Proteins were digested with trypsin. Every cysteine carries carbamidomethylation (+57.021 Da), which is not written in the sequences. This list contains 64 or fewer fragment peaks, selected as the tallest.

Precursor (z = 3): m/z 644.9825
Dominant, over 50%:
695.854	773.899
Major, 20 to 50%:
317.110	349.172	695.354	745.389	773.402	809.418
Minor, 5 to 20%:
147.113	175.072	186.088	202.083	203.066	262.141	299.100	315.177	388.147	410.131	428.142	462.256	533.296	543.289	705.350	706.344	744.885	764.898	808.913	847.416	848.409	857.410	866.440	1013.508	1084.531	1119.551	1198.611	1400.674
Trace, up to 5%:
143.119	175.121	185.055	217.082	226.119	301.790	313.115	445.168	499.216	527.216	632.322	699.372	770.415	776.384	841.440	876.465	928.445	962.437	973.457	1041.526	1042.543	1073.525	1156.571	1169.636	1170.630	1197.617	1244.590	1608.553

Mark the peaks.
y1 (147.11), y2 (262.14), y3 (349.17), y4 (462.26), y5 (533.30), y8 (776.38), y9 (847.42), y10 (962.44), y14++ (695.35), y15++ (744.89), y16++ (773.40), y17++ (808.91), b2 (203.07), b3 (317.11), b4 (388.15), b5 (445.17), b2-H2O (185.06), b3-H2O (299.10), b5-NH3 (428.14), b6-NH3 (527.22), a2 (175.07), int NA (186.09), int SN (202.08), int GTR (315.18)

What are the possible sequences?
DSNAGVGTRLN[+0.9840]AAGDAISDK
Confidence: near certain, 98%

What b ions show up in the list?
b2, b3, b4 and b5.

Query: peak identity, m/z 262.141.
Ion: y2. m/z: 262.141. Corresponds to the last 2 residues (DK), charge 1+.